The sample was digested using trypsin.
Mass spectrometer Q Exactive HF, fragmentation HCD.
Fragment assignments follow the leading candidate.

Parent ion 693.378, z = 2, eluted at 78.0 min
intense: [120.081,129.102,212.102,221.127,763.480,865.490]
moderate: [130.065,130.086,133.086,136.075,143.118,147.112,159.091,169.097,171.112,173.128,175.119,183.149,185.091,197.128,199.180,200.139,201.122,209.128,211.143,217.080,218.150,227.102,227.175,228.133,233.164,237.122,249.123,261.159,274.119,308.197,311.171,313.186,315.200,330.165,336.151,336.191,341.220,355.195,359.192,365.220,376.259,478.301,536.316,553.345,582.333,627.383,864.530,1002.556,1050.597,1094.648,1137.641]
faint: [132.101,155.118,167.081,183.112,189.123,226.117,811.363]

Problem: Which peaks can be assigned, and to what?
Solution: 175.119 y1, 553.345 y5, 763.480 y7, 864.530 y8, 1050.597 y9, 1137.641 y10, 249.123 b2, 336.151 b3, 536.316 y5-NH3, 221.127 a2, 308.197 int PLP, 120.081 immonium F, 159.091 immonium W

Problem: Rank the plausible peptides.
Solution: TFSWTPLPPALR [0.99]

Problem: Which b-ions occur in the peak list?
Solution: b2 and b3.

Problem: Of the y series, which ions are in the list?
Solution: y1, y5, y7, y8, y9 and y10.